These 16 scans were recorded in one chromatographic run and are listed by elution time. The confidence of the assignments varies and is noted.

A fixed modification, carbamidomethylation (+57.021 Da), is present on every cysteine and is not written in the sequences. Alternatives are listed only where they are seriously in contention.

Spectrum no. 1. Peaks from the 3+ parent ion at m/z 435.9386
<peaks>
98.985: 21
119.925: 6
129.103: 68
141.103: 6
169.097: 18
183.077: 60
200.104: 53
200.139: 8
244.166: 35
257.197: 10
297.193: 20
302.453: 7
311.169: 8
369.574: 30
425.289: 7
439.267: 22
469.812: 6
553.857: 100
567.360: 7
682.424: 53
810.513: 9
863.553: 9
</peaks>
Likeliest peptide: AQPAKKPAAAKPK
ID confidence: highly likely
Ion assignments:
244.166	y_2
682.424	y_7
469.812	y_9++
553.857	y_11++
369.574	y_11+++
200.104	b_2
129.103	y_1-H2O
425.289	y_4-H2O
183.077	b_2-NH3
141.103	int. PA-CO
169.097	int. PA
200.139	int. AK
257.197	int. KK
297.193	int. PAK
439.267	int. PAAAK

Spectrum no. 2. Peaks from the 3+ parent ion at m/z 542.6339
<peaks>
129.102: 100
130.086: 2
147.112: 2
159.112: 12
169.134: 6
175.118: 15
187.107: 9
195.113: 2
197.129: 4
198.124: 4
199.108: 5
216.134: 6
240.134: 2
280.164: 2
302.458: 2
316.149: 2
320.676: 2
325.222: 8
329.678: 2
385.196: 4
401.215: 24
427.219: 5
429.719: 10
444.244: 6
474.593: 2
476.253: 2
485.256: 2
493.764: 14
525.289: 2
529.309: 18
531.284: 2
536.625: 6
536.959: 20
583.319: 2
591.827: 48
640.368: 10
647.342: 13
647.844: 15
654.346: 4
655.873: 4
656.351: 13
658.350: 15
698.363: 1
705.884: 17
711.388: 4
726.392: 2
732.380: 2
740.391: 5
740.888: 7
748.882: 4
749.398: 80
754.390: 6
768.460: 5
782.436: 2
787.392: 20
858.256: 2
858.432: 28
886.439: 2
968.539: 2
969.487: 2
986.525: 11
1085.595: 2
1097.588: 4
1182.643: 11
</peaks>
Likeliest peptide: KSVEPVKAEEKPER
ID confidence: almost certain
Ion assignments:
175.118	y_1
401.215	y_3
529.309	y_4
658.350	y_5
329.678	y_5++
787.392	y_6
858.432	y_7
429.719	y_7++
986.525	y_8
493.764	y_8++
1085.595	y_9
1182.643	y_10
591.827	y_10++
656.351	y_11++
705.884	y_12++
749.398	y_13++
216.134	b_2
444.244	b_4
640.368	b_6
768.460	b_7
968.539	b_9
1097.588	b_10
726.392	b_13++
320.676	y_5-H2O++
385.196	y_6-H2O++
485.256	y_8-NH3++
583.319	y_10-NH3++
647.342	y_11-H2O++
740.391	y_13-H2O++
740.888	y_13-NH3++
198.124	b_2-H2O
199.108	b_2-NH3
427.219	b_4-NH3
536.625	prec-H2O+++
536.959	prec-NH3+++
159.112	int. SV-CO
169.134	int. PV-CO
187.107	int. SV
197.129	int. PV
316.149	int. SVE
325.222	int. PVK
654.346	int. PVKAEE
647.844	y_11-H2O++ isotope

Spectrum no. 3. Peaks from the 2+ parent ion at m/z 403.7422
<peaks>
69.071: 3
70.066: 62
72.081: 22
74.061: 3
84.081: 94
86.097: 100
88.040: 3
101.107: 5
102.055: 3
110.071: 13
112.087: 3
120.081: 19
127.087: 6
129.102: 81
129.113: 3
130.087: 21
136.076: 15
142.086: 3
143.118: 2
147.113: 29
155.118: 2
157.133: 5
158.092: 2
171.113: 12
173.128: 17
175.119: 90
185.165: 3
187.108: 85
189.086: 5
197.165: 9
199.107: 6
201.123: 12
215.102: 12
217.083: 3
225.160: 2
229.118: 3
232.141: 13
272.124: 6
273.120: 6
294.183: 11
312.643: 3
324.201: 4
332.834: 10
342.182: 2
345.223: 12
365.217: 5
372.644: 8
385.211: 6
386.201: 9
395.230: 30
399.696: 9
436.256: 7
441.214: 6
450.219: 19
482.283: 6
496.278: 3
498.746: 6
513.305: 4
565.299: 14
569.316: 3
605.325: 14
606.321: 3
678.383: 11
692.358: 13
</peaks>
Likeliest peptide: KLEAAFK
ID confidence: almost certain
Ion assignments:
147.113	y_1
294.183	y_2
365.217	y_3
436.256	y_4
565.299	y_5
678.383	y_6
513.305	b_5
129.102	y_1-H2O
130.087	y_1-NH3
225.160	b_2-NH3
496.278	b_5-NH3
101.107	a_1
395.230	prec-NH3++
272.124	int. EAA
385.211	int. LEAA
84.081	Imm-K-NH3
86.097	Imm-L/I
102.055	Imm-E
120.081	Imm-F

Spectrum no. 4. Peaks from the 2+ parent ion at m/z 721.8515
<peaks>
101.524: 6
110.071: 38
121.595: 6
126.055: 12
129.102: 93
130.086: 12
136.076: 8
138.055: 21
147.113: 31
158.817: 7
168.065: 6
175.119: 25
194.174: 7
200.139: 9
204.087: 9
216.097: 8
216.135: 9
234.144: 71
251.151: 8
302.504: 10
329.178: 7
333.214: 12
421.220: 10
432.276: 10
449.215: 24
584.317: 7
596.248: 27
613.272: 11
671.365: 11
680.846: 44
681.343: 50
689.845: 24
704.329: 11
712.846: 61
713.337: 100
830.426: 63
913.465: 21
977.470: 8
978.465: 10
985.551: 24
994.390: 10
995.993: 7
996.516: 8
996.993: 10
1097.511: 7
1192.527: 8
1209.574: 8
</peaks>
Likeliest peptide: QSLHM(+15.99)PADDVVSK
ID confidence: almost certain
Ion assignments:
147.113	y_1
234.144	y_2
333.214	y_3
432.276	y_4
830.426	y_8
977.470	y_9
216.097	b_2
329.178	b_3
613.272	b_5
1209.574	b_11
129.102	y_1-H2O
130.086	y_1-NH3
216.135	y_2-H2O
913.465	y_9-CH4SO
1097.511	y_10-NH3
449.215	b_4-NH3
596.248	b_5-NH3
994.390	b_9-NH3
1192.527	b_11-NH3
712.846	prec-H2O++
713.337	prec-NH3++
251.151	int. LH
110.071	Imm-H
978.465	y_9 isotope

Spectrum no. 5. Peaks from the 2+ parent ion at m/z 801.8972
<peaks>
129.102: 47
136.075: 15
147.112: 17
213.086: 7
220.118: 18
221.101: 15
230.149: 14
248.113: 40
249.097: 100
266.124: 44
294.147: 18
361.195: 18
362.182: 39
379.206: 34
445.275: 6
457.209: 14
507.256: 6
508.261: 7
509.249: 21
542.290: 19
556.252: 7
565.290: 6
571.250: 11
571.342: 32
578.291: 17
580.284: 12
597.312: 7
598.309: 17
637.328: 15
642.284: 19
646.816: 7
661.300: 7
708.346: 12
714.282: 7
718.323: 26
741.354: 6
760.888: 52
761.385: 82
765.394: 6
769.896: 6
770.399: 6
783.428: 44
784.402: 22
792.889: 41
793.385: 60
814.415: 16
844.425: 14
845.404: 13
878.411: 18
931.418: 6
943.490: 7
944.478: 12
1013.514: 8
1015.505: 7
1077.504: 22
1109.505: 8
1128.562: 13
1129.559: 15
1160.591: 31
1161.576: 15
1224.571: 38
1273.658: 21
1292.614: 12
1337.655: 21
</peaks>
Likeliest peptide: QHIFAQHVANYM(+15.99)K
ID confidence: almost certain
Ion assignments:
147.112	y_1
294.147	y_2
457.209	y_3
571.250	y_4
642.284	y_5
741.354	y_6
878.411	y_7
1077.504	y_9
1224.571	y_10
1337.655	y_11
266.124	b_2
379.206	b_3
597.312	b_5
129.102	y_1-H2O
230.149	y_2-CH4SO
507.256	y_4-CH4SO
578.291	y_5-CH4SO
814.415	y_7-CH4SO
1013.514	y_9-CH4SO
1273.658	y_11-CH4SO
248.113	b_2-H2O
249.097	b_2-NH3
361.195	b_3-H2O
362.182	b_3-NH3
508.261	b_4-H2O
509.249	b_4-NH3
580.284	b_5-NH3
708.346	b_6-NH3
844.425	b_7-H2O
845.404	b_7-NH3
943.490	b_8-H2O
944.478	b_8-NH3
1015.505	b_9-NH3
1128.562	b_10-H2O
1129.559	b_10-NH3
1292.614	b_11-NH3
646.816	b_11-NH3++
769.896	prec-CH4SO++
792.889	prec-H2O++
793.385	prec-NH3++
136.075	Imm-Y
770.399	prec-CH4SO++ isotope

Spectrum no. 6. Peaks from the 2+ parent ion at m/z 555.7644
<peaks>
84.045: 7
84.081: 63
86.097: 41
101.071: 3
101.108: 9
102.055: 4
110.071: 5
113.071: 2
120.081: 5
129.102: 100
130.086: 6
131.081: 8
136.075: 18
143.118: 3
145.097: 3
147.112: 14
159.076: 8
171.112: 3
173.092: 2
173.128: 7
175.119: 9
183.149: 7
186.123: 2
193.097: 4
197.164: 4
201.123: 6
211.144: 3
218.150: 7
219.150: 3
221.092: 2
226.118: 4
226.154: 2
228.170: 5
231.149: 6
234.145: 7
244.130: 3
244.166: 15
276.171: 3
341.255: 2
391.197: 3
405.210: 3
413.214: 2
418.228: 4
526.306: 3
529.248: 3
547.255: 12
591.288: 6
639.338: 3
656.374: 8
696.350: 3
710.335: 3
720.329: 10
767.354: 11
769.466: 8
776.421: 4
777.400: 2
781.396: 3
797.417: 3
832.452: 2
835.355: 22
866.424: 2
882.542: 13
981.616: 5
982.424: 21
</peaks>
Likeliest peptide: KFDEWTER
ID confidence: almost certain
Ion assignments:
175.119	y_1
405.210	y_3
591.288	y_4
720.329	y_5
835.355	y_6
982.424	y_7
276.171	b_2
391.197	b_3
101.108	a_1
547.255	prec-NH3++
84.045	Imm-E-H2O
84.081	Imm-K-NH3
102.055	Imm-E
120.081	Imm-F
Looks chimeric with: TGLDKGPQVGYEAEAK (3+), giving y_1 147.112, b_2 159.076, y_2 218.150, y_4 418.228, y_6 710.335, y_7 767.354, b_8 797.417, y_8 866.424

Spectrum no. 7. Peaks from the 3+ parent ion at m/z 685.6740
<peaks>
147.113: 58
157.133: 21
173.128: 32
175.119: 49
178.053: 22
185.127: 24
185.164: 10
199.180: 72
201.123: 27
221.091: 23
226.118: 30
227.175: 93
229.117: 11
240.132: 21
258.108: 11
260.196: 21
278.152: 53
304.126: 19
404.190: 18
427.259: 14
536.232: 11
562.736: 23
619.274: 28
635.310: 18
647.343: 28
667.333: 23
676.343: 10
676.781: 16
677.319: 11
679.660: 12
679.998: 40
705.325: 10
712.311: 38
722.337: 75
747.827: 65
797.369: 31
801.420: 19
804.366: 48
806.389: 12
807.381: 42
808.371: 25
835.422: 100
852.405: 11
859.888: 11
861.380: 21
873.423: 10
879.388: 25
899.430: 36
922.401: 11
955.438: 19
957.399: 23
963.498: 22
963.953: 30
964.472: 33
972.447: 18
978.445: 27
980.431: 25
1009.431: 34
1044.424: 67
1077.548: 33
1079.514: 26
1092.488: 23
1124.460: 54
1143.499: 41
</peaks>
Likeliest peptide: KEEGNFSSVNKLSVEEMK
ID confidence: almost certain
Ion assignments:
147.113	y_1
278.152	y_2
536.232	y_4
635.310	y_5
722.337	y_6
835.422	y_7
963.498	y_8
1077.548	y_9
806.389	y_14++
899.430	y_16++
963.953	y_17++
705.325	b_6
879.388	b_8
978.445	b_9
1092.488	b_10
667.333	b_12++
955.438	y_17-NH3++
240.132	b_2-H2O
861.380	b_8-H2O
677.319	a_6
679.660	prec-H2O+++
679.998	prec-NH3+++
Looks chimeric with: YGTQLAADIDSDCGGETKR (3+), giving y_1 175.119, b_2 221.091, y_6 647.343, y_8 922.401, y_9 1009.431, y_10 1124.460

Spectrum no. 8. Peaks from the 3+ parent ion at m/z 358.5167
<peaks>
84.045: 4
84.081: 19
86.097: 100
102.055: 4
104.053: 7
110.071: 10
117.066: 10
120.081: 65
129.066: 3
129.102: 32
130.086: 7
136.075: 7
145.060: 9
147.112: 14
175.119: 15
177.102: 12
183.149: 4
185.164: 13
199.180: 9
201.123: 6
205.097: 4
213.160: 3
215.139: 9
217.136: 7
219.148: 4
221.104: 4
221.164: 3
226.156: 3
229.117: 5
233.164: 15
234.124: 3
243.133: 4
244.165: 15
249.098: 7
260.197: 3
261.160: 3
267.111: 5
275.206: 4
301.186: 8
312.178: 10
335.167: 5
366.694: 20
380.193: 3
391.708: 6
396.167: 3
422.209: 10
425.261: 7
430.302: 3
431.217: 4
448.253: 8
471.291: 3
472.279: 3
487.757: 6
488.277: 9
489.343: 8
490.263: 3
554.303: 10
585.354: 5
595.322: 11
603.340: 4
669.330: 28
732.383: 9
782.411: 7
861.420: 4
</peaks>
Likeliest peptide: SGFIDEIHR
ID confidence: almost certain
Ion assignments:
175.119	y_1
312.178	y_2
425.261	y_3
554.303	y_4
669.330	y_5
335.167	y_5++
782.411	y_6
391.708	y_6++
145.060	b_2
117.066	a_2
177.102	int. GF-CO
201.123	int. ID-CO
205.097	int. GF
215.139	int. EI-CO
229.117	int. ID
233.164	int. FI-CO
243.133	int. EI
261.160	int. FI
380.193	int. EIH
84.045	Imm-E-H2O
86.097	Imm-L/I
102.055	Imm-E
110.071	Imm-H
120.081	Imm-F
Looks chimeric with: VIEHFFGPK (3+), giving y_1 147.112, b_2 213.160, y_2 244.165, y_3 301.186, y_4 448.253, y_5 595.322, y_6 732.383, y_7 861.420

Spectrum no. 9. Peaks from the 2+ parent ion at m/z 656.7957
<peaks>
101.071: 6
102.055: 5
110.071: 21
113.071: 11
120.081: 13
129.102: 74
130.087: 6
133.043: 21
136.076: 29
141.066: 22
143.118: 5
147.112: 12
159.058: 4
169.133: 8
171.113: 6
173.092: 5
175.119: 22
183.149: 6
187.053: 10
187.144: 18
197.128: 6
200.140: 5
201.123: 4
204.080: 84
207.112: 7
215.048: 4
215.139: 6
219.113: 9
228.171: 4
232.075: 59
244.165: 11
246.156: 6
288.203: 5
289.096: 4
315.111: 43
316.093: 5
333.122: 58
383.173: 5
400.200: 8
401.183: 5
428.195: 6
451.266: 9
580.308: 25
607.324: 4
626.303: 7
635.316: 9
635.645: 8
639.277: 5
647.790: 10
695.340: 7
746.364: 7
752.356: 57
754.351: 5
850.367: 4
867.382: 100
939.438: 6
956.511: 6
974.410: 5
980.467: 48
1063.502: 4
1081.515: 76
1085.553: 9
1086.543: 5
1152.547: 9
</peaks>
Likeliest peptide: CATIDGDEYLR
ID confidence: almost certain
Ion assignments:
175.119	y_1
288.203	y_2
451.266	y_3
580.308	y_4
695.340	y_5
752.356	y_6
867.382	y_7
980.467	y_8
1081.515	y_9
1152.547	y_10
232.075	b_2
333.122	b_3
1063.502	y_9-H2O
315.111	b_3-H2O
428.195	b_4-H2O
133.043	a_1
204.080	a_2
647.790	prec-H2O++
173.092	int. AT
187.144	int. TI-CO
197.128	int. TI-H2O
215.139	int. TI
102.055	Imm-E
136.076	Imm-Y

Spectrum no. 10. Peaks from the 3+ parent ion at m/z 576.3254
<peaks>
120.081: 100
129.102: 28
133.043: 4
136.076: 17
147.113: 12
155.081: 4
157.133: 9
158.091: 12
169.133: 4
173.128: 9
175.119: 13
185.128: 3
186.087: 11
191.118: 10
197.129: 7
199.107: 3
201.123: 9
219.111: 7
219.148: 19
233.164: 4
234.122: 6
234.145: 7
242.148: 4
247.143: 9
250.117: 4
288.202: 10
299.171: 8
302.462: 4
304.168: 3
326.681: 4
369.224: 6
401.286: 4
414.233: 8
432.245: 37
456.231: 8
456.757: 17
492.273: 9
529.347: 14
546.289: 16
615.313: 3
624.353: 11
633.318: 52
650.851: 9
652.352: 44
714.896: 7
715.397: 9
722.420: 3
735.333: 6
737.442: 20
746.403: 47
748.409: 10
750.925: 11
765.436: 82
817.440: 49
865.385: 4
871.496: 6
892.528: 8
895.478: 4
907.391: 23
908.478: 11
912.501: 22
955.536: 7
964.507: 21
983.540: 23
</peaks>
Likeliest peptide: NALKWDKDNIQILR
ID confidence: highly likely
Ion assignments:
175.119	y_1
288.202	y_2
401.286	y_3
529.347	y_4
871.496	y_7
650.851	y_10++
714.896	y_11++
186.087	b_2
299.171	b_3
158.091	a_2
715.397	y_11++ isotope
Looks chimeric with: NNARPVIFALSNPTSK (3+), giving y_1 147.113, y_2 234.145, y_4 432.245, b_4 456.231, y_5 546.289, y_6 633.318, b_6 652.352, y_7 746.403, b_7 765.436, y_8 817.440, b_8 912.501, y_9 964.507, b_9 983.540

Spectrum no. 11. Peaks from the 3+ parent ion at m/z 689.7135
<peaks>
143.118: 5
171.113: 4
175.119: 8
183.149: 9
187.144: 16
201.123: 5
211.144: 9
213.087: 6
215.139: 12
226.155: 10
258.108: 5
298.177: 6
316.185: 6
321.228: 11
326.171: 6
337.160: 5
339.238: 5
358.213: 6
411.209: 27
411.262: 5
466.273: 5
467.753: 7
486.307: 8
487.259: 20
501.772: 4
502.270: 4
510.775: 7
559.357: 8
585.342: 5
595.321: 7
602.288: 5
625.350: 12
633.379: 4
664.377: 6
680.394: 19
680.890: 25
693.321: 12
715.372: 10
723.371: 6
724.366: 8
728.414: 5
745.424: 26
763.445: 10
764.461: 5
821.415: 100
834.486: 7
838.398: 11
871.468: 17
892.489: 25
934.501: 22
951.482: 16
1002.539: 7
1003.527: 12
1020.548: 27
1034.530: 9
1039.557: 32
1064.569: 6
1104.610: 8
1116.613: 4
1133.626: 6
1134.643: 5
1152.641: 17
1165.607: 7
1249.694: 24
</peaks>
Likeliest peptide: QAHILTVAEGILPEEYRK
ID confidence: almost certain
Ion assignments:
466.273	y_3
595.321	y_4
724.366	y_5
821.415	y_6
411.209	y_6++
934.501	y_7
467.753	y_7++
1104.610	y_9
337.160	b_3
664.377	b_6
763.445	b_7
834.486	b_8
1020.548	b_10
510.775	b_10++
1133.626	b_11
745.424	b_7-H2O
1002.539	b_10-H2O
1003.527	b_10-NH3
501.772	b_10-H2O++
502.270	b_10-NH3++
1116.613	b_11-NH3
143.118	int. VA-CO
171.113	int. VA
183.149	int. LP-CO
187.144	int. LT-CO
201.123	int. TV
211.144	int. LP
215.139	int. LT
258.108	int. AEG

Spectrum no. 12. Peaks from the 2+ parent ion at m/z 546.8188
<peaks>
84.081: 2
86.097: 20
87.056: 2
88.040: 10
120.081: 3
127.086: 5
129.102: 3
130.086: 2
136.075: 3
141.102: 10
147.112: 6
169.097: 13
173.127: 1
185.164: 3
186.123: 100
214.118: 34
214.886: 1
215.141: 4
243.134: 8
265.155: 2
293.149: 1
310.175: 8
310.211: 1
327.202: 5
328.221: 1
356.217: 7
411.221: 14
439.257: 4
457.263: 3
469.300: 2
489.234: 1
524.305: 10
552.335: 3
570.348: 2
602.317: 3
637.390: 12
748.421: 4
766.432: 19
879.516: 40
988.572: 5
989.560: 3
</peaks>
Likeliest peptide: NVIEILTYK
ID confidence: almost certain
Ion assignments:
147.112	y_1
310.175	y_2
411.221	y_3
524.305	y_4
637.390	y_5
766.432	y_6
879.516	y_7
214.118	b_2
327.202	b_3
129.102	y_1-H2O
130.086	y_1-NH3
293.149	y_2-NH3
748.421	y_6-H2O
87.056	a_1
186.123	a_2
215.141	int. LT
243.134	int. IE
310.211	int. ILT-H2O
328.221	int. ILT
356.217	int. IEI
457.263	int. EILT
469.300	int. IEIL
84.081	Imm-K-NH3
86.097	Imm-L/I
136.075	Imm-Y

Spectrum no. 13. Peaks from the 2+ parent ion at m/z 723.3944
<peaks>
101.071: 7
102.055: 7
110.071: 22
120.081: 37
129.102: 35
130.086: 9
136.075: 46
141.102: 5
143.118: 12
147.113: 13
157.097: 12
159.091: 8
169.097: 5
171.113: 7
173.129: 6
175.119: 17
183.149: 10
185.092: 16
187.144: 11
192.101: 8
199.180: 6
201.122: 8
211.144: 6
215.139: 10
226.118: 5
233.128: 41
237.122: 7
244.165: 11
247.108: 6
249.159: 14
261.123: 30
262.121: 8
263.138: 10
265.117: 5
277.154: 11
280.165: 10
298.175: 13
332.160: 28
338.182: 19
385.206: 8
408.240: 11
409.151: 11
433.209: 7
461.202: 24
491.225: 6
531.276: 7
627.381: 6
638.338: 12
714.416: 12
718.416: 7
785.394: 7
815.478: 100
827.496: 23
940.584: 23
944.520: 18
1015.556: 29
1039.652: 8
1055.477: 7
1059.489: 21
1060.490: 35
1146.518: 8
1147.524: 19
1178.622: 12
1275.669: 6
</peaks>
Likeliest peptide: GIPYAEPPLGYLR
ID confidence: almost certain
Ion assignments:
175.119	y_1
718.416	y_6
815.478	y_7
408.240	y_7++
944.520	y_8
1015.556	y_9
1178.622	y_10
1275.669	y_11
638.338	y_11++
171.113	b_2
143.118	a_2
332.160	int. PYA
461.202	int. PYAE
102.055	Imm-E
136.075	Imm-Y
Looks chimeric with: SPLSPFSFQDYR (2+), giving b_2 185.092, b_3 298.175, y_2 338.182, b_4 385.206, y_8 1059.489, y_9 1146.518

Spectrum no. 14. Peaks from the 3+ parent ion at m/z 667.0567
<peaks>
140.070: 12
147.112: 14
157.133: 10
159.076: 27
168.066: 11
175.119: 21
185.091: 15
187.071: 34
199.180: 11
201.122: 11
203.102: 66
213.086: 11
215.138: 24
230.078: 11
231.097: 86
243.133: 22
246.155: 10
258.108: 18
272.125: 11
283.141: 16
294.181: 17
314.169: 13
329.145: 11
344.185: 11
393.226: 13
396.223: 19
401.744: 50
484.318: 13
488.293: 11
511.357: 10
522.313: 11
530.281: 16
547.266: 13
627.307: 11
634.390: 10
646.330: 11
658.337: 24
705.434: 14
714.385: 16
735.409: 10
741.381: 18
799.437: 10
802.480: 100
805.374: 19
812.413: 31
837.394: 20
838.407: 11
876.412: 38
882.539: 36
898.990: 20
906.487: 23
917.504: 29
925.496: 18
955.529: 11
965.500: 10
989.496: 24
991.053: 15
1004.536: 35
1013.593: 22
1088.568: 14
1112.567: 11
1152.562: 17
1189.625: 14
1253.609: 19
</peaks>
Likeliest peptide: IKVGIIGGSGLSDPANLIFK
ID confidence: highly likely
Ion assignments:
147.112	y_1
294.181	y_2
634.390	y_5
705.434	y_6
802.480	y_7
401.744	y_7++
917.504	y_8
1004.536	y_9
511.357	b_5
882.539	b_10
393.226	y_7-NH3++
283.141	int. PAN
396.223	int. PANL

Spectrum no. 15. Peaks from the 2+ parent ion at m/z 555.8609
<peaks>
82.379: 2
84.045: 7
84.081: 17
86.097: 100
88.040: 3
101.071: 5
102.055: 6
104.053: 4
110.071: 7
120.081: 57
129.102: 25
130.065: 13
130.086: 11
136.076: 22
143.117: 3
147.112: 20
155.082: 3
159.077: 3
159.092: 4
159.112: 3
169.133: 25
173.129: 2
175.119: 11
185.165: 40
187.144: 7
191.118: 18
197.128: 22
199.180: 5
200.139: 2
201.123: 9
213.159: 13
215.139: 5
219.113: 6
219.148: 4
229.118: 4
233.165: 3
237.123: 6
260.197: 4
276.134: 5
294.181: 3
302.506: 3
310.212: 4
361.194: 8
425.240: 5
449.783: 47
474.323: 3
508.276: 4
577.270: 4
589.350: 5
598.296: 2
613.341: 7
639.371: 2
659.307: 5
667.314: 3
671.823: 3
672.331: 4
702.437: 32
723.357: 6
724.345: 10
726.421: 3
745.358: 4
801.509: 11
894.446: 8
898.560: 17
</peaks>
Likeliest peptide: LVPVLDTILK
ID confidence: almost certain
Ion assignments:
147.112	y_1
260.197	y_2
474.323	y_4
589.350	y_5
702.437	y_6
801.509	y_7
898.560	y_8
449.783	y_8++
213.159	b_2
310.212	b_3
129.102	y_1-H2O
130.086	y_1-NH3
185.165	a_2
169.133	int. VP-CO
187.144	int. TI-CO
197.128	int. VP
201.123	int. LD-CO
215.139	int. TI
229.118	int. LD
425.240	int. PVLD
639.371	int. PVLDTI
84.081	Imm-K-NH3
86.097	Imm-L/I
88.040	Imm-D

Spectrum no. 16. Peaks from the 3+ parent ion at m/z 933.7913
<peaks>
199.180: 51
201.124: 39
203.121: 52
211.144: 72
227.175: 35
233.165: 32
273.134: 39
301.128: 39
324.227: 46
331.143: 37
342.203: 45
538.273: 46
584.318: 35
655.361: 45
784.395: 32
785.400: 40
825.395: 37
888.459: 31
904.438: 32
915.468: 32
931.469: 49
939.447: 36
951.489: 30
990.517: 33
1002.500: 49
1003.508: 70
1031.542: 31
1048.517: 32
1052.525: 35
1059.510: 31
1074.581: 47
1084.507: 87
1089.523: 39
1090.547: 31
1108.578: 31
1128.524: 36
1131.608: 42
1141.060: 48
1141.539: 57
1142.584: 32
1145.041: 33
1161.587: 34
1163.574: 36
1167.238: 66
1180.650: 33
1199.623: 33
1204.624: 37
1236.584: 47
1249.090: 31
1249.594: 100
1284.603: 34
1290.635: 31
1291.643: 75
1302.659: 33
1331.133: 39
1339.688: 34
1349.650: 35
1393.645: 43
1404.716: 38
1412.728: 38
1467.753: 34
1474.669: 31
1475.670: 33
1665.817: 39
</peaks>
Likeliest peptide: LLDAVESQMFYAEAAEAEQWIKEK
ID confidence: about even
Ion assignments:
1031.542	y_8
1302.659	y_11
1665.817	y_14
227.175	b_2
342.203	b_3
1142.584	y_9-H2O
199.180	a_2

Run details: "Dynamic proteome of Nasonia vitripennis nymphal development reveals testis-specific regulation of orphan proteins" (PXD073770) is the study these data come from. Sample origin: Nasonia vitripennis. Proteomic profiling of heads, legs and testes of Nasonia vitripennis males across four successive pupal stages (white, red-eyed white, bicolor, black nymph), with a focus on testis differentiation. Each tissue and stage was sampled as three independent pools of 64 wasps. Digestion of the proteins employed trypsin. The mass spectrometer was Q Exactive HF.